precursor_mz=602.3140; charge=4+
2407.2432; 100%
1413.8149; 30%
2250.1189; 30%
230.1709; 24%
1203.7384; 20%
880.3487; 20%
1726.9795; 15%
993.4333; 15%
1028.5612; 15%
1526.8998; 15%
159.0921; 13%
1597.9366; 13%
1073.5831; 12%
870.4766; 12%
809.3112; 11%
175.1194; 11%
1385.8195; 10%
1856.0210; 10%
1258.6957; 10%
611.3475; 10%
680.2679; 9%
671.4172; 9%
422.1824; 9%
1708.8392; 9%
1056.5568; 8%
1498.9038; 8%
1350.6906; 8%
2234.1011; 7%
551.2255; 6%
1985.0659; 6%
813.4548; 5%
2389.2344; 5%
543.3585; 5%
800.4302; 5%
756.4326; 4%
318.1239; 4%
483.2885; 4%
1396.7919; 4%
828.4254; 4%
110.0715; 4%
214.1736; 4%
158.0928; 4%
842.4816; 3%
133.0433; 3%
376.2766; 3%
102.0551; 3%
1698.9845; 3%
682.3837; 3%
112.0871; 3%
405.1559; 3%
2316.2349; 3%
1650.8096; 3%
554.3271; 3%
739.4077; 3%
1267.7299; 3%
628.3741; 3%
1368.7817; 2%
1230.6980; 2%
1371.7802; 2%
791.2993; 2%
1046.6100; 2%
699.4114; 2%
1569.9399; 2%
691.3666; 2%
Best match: (tmt)-RGGAGAGGGWK(tmt)LAEEESC(cam)R
Probability: 0.99
Mods: a TMT 6/10/11-plex tag on the N-terminus, a TMT 6/10/11-plex tag on K11 and carbamidomethylation on C18
Monoisotopic mass: 2405.2276 Da
Precursor mass error: -0.3 ppm
Share of listed intensity explained: 61%
Cleavages seen: 14 of 18
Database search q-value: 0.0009
Protein match: Golgi apparatus protein 1 (GLG1, Q92896)
Location: 101-119
Taxon: Homo sapiens
Annotation:
1413.81,b11
230.17,whole tag
880.35,y7
1726.98,b14
993.43,y8
1028.56,a10
1526.90,b12
159.09,imm. W
1597.94,b13
870.48,b9
809.31,y6
175.12,y1
1385.82,a11
1856.02,b15
611.35,b5-NH3
680.27,y5
671.42,a6
422.18,y3
1056.56,b10
1498.90,a12
1350.69,y9
551.23,y4
1985.07,b16
813.45,b8
756.43,b7
318.12,y2-NH3
483.29,b3-NH3
1396.79,b11-NH3
158.09,y1-NH3
842.48,a9
133.04,imm. C(cam)
102.06,imm. E
1698.98,a14
682.38,b6-NH3
112.09,imm. R-NH3
405.16,y6++
1650.81,y12
554.33,b4-NH3
739.41,b7-NH3
628.37,b5
791.30,y6-H2O
699.41,b6
1569.94,a13
691.37,b17+++

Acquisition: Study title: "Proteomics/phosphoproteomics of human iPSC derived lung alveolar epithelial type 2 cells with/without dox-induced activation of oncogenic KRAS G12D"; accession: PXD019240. The sample under study is from Homo sapiens. Sample details: strain: iPSC line with NKX2-1 GFP and SFTPC tdTomato reporters; material: iPSC-derived alveolar epithelial type 2 cells; genotype: doxycycline-inducible KRAS G12D in AAVS1; extract: whole proteome; tmt mix: doxycycline vs vehicle. The proteins underwent trypsin digestion. Acquired on Q Exactive HF-X. Fragment m/z values are singly charged equivalents where a charge could be assigned, and as recorded otherwise.